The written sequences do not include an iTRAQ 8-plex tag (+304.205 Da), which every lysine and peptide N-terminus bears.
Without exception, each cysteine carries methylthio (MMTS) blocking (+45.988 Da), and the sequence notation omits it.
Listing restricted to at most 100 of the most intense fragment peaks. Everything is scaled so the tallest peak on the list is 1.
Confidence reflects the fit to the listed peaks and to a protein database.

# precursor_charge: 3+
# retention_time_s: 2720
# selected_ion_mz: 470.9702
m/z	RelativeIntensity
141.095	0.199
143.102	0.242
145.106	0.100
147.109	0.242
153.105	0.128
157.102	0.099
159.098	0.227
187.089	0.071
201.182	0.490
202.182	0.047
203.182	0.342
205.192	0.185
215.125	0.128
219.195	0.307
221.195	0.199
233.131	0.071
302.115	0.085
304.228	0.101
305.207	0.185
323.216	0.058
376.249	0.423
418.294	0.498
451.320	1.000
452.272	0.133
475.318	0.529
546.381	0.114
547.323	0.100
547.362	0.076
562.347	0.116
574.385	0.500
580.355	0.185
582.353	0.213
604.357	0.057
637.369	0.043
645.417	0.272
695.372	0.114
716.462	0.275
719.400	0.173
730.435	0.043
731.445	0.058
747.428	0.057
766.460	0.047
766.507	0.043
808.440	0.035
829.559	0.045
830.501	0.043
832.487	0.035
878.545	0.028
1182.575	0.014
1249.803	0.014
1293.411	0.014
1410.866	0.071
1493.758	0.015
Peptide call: AVVAALMK [very strong]
Mods: only the fixed ones
Bond coverage: 7 of 7
Source protein: Signal recognition particle receptor subunit alpha (SRPRA, P08240)
Species: Homo sapiens
Marked peaks: y1 at 451.320, y2 at 582.353, b1 at 376.249, b2 at 475.318, b3 at 574.385, b4 at 645.417, b5 at 716.462, b6 at 829.559, a3 at 546.381

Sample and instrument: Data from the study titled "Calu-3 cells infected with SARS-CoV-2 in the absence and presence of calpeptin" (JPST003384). Taxon: Homo sapiens. Sample conditions: strain: Calu-3; material: cells. The peptides result from digestion with trypsin. Tandem mass spectra were obtained on TripleTOF 5600.